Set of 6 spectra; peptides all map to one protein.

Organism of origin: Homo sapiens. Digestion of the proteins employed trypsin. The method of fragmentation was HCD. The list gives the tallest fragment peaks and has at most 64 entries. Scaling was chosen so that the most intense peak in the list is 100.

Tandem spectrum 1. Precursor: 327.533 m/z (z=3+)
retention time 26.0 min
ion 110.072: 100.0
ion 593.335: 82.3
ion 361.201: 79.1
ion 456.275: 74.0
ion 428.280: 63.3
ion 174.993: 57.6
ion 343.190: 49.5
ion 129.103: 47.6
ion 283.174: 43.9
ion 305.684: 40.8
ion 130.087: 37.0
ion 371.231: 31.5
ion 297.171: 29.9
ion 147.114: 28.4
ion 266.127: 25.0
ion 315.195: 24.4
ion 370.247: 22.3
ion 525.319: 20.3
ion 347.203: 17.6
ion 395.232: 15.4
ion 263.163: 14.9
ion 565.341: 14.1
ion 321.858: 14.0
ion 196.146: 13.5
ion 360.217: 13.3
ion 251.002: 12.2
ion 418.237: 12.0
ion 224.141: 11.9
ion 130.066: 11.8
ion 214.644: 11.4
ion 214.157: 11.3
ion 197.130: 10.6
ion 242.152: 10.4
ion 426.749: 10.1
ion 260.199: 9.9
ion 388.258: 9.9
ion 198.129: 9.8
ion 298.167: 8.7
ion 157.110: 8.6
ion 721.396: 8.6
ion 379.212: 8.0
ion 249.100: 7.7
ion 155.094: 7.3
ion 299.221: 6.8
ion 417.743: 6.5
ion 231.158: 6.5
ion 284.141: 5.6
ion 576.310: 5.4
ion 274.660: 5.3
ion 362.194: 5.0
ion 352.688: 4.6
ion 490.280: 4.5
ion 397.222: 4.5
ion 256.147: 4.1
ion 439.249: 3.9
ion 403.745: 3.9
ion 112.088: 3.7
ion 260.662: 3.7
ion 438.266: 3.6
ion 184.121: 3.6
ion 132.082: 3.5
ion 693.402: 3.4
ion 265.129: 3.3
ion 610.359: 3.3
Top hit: RWIHQLK (0.99)
Annotation:
- H immonium, 110.072
- R-NH3 immonium, 112.088
- y1-H2O, 129.103
- y1-NH3, 130.087
- y1, 147.114
- internal-QL-CO, 214.157
- internal-QL, 242.152
- y2, 260.199
- y4++, 263.163
- internal-HQ, 266.127
- b4++, 297.171
- a2, 315.195
- precursor-NH3+++, 321.858
- b2, 343.190
- b5-NH3++, 352.688
- b5++, 361.201
- y3-H2O, 370.247
- y3-NH3, 371.231
- internal-IHQ, 379.212
- y3, 388.258
- b6++, 417.743
- a3, 428.280
- b3-H2O, 438.266
- b3-NH3, 439.249
- b3, 456.275
- y4, 525.319
- a4, 565.341
- b4-NH3, 576.310
- b4, 593.335
- a5, 693.402
- b5, 721.396

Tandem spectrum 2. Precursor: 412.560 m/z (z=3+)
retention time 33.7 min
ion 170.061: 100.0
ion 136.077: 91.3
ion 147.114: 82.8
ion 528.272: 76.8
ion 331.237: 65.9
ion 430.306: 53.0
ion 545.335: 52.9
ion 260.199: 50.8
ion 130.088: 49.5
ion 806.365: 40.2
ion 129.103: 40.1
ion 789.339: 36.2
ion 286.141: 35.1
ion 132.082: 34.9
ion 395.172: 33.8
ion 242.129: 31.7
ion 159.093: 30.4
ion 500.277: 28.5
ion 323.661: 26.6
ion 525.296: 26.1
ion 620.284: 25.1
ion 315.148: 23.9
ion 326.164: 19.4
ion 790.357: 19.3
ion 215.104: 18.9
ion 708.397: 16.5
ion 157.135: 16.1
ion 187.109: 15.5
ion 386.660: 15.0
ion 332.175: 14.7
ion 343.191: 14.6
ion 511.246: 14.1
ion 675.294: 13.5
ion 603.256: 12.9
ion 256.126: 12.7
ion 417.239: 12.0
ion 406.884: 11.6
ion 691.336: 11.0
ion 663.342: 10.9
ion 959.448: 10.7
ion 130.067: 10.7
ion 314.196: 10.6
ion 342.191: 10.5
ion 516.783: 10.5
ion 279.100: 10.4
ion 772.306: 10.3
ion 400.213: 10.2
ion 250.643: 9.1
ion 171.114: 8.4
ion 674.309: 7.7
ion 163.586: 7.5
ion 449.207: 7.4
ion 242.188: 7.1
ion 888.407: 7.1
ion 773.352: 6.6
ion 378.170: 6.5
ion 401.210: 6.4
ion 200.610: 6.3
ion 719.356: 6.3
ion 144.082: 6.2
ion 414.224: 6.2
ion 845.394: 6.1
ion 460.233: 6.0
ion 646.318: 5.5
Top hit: WRGQYDVAIK (0.99)
Annotation:
- y1-H2O, 129.103
- y1-NH3, 130.088
- Y immonium, 136.077
- y1, 147.114
- W immonium, 159.093
- b2-NH3++, 163.586
- internal-VA, 171.114
- internal-DV-CO, 187.109
- b3++, 200.610
- internal-DV, 215.104
- y2-H2O, 242.188
- b4-NH3++, 256.126
- y2, 260.199
- internal-YD, 279.100
- internal-DVA, 286.141
- b2-NH3, 326.164
- y3, 331.237
- internal-RGQ, 342.191
- b2, 343.191
- internal-YDV, 378.170
- b6-NH3++, 395.172
- b3, 400.213
- precursor-NH3+++, 406.884
- y4, 430.306
- internal-YDVA, 449.207
- a4, 500.277
- b4-NH3, 511.246
- y9-NH3++, 516.783
- y9++, 525.296
- b4, 528.272
- y5, 545.335
- a5, 663.342
- b5-NH3, 674.309
- b5, 691.336
- y6, 708.397
- b6-NH3, 789.339
- b6, 806.365
- b7-NH3, 888.407
- b8-NH3, 959.448

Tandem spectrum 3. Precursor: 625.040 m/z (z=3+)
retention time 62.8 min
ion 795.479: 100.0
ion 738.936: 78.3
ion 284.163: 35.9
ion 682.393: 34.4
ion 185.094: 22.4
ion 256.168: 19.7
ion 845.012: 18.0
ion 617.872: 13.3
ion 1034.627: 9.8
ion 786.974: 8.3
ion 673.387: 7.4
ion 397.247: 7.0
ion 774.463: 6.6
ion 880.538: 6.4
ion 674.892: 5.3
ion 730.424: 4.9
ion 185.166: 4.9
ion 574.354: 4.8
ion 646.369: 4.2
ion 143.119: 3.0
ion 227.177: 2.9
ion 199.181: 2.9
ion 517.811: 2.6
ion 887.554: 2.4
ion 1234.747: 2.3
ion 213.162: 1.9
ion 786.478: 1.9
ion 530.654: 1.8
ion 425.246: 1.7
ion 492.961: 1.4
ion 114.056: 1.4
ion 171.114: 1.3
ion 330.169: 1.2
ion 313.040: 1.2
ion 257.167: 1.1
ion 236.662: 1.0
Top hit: [Acetyl]-AAVILESIFLKRSQQK (0.99)
Annotation:
- b1, 114.056
- internal-AV-CO, 143.119
- internal-AV, 171.114
- b2, 185.094
- internal-VI-CO, 185.166
- internal-IL-CO, 199.181
- internal-VI, 213.162
- internal-IL, 227.177
- a3, 256.168
- b3, 284.163
- internal-LES, 330.169
- b4, 397.247
- y8++, 517.811
- y13+++, 530.654
- y9++, 574.354
- y10++, 617.872
- y5, 646.369
- y11-H2O++, 673.387
- y11++, 682.393
- y12-NH3++, 730.424
- y12++, 738.936
- y6, 774.463
- y13-H2O++, 786.478
- y13++, 795.479
- y14++, 845.012
- y15++, 880.538
- y7, 887.554
- y8, 1034.627
- y10, 1234.747

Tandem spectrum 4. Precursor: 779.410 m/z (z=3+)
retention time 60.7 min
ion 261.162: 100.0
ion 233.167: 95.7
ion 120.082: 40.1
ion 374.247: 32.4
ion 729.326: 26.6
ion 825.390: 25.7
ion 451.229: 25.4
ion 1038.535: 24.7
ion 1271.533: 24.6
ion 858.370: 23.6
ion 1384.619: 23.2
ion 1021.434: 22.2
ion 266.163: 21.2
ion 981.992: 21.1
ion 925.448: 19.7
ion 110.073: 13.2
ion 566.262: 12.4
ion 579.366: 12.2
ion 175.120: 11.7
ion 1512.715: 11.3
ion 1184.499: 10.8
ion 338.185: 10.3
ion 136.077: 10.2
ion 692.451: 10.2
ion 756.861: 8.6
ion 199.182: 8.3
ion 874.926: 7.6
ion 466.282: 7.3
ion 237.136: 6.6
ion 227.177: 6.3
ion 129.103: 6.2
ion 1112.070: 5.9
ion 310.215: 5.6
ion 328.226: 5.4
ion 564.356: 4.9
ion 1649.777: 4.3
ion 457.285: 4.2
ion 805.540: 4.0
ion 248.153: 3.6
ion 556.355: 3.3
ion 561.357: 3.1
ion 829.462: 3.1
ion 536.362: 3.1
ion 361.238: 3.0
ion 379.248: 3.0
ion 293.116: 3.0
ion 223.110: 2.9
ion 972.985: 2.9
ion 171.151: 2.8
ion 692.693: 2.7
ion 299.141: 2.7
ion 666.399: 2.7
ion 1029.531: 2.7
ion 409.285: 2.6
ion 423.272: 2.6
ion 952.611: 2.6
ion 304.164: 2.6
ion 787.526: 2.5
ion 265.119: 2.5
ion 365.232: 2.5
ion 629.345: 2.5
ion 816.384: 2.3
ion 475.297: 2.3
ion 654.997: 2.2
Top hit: LFLLTVHKLSYYEYDFER (0.99)
Annotation:
- H immonium, 110.073
- F immonium, 120.082
- Y immonium, 136.077
- y1, 175.120
- internal-LL-CO, 199.182
- internal-LL, 227.177
- a2, 233.167
- internal-VH, 237.136
- b2, 261.162
- internal-YE-CO, 265.119
- internal-HK, 266.163
- internal-YE, 293.116
- y2, 304.164
- internal-LLT-H2O, 310.215
- internal-LLT, 328.226
- internal-TVH, 338.185
- internal-VHK, 365.232
- b3, 374.247
- internal-HKL, 379.248
- y3, 451.229
- internal-TVHK, 466.282
- internal-FLLT, 475.297
- y4, 566.262
- y15+++, 654.997
- y16+++, 692.693
- y5, 729.326
- y11++, 756.861
- y12-H2O++, 816.384
- y12++, 825.390
- y6, 858.370
- y13++, 874.926
- y14++, 925.448
- b8, 952.611
- y15-H2O++, 972.985
- y15++, 981.992
- y7, 1021.434
- y16-H2O++, 1029.531
- y16++, 1038.535
- y17++, 1112.070
- y8, 1184.499
- y9, 1271.533
- y10, 1384.619
- y11, 1512.715
- y12, 1649.777

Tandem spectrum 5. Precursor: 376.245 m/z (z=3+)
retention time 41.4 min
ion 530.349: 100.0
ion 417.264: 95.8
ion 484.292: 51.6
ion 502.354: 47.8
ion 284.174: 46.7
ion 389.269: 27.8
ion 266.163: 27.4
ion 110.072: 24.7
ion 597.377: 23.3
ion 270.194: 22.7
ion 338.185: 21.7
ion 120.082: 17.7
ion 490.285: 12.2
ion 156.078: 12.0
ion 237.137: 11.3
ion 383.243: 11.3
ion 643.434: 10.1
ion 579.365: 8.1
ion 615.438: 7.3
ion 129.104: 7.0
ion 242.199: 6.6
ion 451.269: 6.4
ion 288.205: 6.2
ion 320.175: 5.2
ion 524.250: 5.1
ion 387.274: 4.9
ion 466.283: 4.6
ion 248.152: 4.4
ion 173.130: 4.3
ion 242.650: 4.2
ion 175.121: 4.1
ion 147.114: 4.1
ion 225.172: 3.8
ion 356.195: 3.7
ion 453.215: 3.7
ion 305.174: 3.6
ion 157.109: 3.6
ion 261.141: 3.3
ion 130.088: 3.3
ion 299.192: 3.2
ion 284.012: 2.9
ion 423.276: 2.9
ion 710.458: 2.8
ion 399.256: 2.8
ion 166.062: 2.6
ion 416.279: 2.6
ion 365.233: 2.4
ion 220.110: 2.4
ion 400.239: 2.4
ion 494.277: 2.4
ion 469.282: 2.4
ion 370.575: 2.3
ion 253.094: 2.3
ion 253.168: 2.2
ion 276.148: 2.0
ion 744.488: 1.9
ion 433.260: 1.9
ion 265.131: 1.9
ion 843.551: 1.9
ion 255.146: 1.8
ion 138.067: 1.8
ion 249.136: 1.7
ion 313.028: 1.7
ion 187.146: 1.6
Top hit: RLFLLTVHK (0.99)
Annotation:
- H immonium, 110.072
- F immonium, 120.082
- y1-H2O, 129.104
- y1-NH3, 130.088
- y1, 147.114
- internal-VH, 237.137
- a2, 242.199
- y4++, 242.650
- b2-NH3, 253.168
- y2-H2O, 266.163
- b2, 270.194
- y2, 284.174
- y5++, 299.192
- internal-TVH-H2O, 320.175
- internal-TVH, 338.185
- y3-H2O, 365.233
- y3, 383.243
- a3, 389.269
- b3-H2O, 399.256
- b3-NH3, 400.239
- b3, 417.264
- internal-LTVH, 451.269
- y4-H2O, 466.283
- y4, 484.292
- a4, 502.354
- b4, 530.349
- y5-H2O, 579.365
- y5, 597.377
- a5, 615.438
- b5, 643.434
- y6, 710.458
- b6, 744.488
- b7, 843.551

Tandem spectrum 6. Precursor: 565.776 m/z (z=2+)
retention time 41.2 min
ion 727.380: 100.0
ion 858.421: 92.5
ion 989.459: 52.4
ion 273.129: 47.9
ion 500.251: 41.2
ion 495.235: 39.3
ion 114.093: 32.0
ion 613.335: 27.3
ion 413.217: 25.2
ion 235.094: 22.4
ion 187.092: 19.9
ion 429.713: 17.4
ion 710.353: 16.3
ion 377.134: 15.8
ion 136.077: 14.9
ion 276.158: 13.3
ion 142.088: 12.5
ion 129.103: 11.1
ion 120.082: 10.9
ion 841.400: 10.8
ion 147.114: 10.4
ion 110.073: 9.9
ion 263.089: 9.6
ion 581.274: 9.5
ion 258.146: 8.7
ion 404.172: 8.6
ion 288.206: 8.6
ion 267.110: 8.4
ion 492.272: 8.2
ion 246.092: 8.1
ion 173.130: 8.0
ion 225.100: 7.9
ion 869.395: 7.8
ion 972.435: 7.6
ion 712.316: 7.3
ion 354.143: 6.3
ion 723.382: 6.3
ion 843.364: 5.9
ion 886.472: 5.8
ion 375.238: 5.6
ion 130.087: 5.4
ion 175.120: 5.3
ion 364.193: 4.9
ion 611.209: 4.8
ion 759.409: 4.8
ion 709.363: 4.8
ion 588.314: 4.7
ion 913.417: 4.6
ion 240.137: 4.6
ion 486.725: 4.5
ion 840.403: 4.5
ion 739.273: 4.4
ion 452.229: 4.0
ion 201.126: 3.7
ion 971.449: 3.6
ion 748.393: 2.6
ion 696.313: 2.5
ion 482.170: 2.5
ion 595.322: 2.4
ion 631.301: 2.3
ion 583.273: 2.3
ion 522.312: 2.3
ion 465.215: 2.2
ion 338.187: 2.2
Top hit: [Acetyl]-VMMNLSHEK (0.99)
Annotation:
- H immonium, 110.073
- a1, 114.093
- y1-H2O, 129.103
- y1-NH3, 130.087
- b1, 142.088
- y1, 147.114
- internal-LS-CO, 173.130
- internal-LS, 201.126
- internal-SH, 225.100
- internal-MM-CO, 235.094
- internal-MN, 246.092
- y2-H2O, 258.146
- internal-MM, 263.089
- internal-HE, 267.110
- b2, 273.129
- y2, 276.158
- internal-LSH, 338.187
- internal-SHE, 354.143
- y6++, 364.193
- internal-MMN, 377.134
- b3, 404.172
- y3, 413.217
- y7++, 429.713
- internal-NLSH, 452.229
- y8-NH3++, 486.725
- y8++, 495.235
- y4, 500.251
- y5-H2O, 595.322
- y5, 613.335
- b5, 631.301
- y6-H2O, 709.363
- y6-NH3, 710.353
- y6, 727.380
- y7-H2O, 840.403
- y7-NH3, 841.400
- y7, 858.421
- y8-H2O, 971.449
- y8-NH3, 972.435
- y8, 989.459

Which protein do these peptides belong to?
Tyrosine-protein kinase BTK (BTK, Q06187).

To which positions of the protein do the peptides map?
AAVILESIFLKRSQQK (2-17), RLFLLTVHK (28-36), LFLLTVHKLSYYEYDFER (29-46), RWIHQLK (123-129), WRGQYDVAIK (421-430), VMMNLSHEK (448-456).

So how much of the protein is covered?
Sequence coverage is 9% (61 of 659 residues).